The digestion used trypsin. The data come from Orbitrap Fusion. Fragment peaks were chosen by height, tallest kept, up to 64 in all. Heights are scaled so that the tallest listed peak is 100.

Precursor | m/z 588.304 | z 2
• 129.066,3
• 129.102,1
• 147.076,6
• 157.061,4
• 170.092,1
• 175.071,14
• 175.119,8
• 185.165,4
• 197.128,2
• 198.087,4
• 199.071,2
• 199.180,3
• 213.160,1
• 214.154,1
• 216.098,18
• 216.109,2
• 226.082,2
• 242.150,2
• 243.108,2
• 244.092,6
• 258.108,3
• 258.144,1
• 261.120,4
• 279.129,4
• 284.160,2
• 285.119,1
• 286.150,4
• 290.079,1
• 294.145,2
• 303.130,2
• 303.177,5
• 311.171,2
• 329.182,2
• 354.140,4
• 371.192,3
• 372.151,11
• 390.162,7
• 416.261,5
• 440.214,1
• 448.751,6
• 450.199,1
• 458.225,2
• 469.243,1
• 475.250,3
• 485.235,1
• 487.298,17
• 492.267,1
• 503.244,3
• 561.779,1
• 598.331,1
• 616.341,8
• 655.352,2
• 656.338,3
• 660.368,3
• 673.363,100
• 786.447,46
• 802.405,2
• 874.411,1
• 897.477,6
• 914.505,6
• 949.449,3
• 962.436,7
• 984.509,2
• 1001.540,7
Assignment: SSSQIGEAIQR
Reliability: 0.99
Intensity explained: 83% | Measured neutral mass: 1174.593 Da | Stretches of unproven order: none
Interpreted peaks: y1 (175.119), y2 (303.177), y3 (416.261), y4 (487.298), y5 (616.341), y6 (673.363), y7 (786.447), y8 (914.505), y9 (1001.540), b2 (175.071), b4 (390.162), b5 (503.244), y2-NH3 (286.150), y5-H2O (598.331), y6-H2O (655.352), y6-NH3 (656.338), y8-NH3 (897.477), y8-H2O^2 (448.751), y9-NH3 (984.509), y9-H2O^2 (492.267), b2-H2O (157.061), b3-H2O (244.092), b4-H2O (372.151), b5-H2O (485.235), a2 (147.076), a5 (475.250), internal SQ-H2O (198.087), internal QI-CO (214.154), internal SQ (216.098), internal QI (242.150), internal GEA (258.108), internal SSQ-H2O (285.119), internal SSQ (303.130), internal SQI-H2O (311.171), internal SQI (329.182), internal IGEA (371.192)